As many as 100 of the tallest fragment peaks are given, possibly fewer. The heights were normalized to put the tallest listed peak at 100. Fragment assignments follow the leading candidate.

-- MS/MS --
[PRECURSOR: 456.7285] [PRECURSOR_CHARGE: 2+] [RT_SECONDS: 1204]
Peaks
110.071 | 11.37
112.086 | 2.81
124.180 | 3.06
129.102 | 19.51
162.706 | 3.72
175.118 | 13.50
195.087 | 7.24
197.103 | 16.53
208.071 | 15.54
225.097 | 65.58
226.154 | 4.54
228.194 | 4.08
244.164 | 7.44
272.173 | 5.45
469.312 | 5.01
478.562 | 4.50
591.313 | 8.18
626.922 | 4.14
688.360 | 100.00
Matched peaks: 175.118 y1 +R; 688.360 y6; 225.097 b2 +HS; 197.103 a2; 110.071 immonium H; 112.086 immonium R-NH3
Suggested sequence: HSSPITDR
Confidence: 0.80
Lower-ranked matches: something else, probability 0.20

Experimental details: Sample species: Homo sapiens. Conditions of this sample: material: retinal pigment epithelium, organelle-enriched fraction; clinical group: early AMD (Minnesota Grading System stage 2). Enzymatic digestion was performed using trypsin. MS instrument: Orbitrap Fusion Lumos.